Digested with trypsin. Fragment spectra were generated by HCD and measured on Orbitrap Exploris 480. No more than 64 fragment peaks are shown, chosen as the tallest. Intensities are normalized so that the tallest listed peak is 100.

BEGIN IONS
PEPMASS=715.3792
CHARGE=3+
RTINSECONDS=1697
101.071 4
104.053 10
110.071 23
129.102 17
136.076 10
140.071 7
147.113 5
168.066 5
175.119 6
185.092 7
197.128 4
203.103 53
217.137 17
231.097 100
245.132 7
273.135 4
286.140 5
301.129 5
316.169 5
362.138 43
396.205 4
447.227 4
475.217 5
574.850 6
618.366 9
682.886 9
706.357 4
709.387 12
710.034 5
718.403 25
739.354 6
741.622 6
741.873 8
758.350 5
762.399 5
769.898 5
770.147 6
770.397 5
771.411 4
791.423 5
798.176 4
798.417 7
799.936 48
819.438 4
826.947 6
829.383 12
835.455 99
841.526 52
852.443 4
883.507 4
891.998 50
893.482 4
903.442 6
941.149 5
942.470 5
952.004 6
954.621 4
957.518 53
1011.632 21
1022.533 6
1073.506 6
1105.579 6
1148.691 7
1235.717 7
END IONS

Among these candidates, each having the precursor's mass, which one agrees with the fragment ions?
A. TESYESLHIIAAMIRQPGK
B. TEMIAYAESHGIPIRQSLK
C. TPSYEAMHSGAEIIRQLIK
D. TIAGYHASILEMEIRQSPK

B, i.e. TEMIAYAESHGIPIRQSLK. Count of matched b and y ions: 3 for A, 15 for B, 2 for C and 1 for D.

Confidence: confident, 99%
Explained peaks:
101.071  immonium Q
104.053  immonium M
110.071  immonium H
129.102  y1-H2O
136.076  immonium Y
147.113  y1
203.103  a2
217.137  MI-CO internal
231.097  b2
245.132  MI internal
316.169  MIA internal
362.138  b3
574.850  y10 2+
618.366  y11 2+
682.886  y12 2+
718.403  y13 2+
791.423  y14-NH3 2+
799.936  y14 2+
826.947  y15-NH3 2+
835.455  y15 2+
841.526  y7
891.998  y16 2+
957.518  y17 2+
1011.632  y9
1148.691  y10
1235.717  y11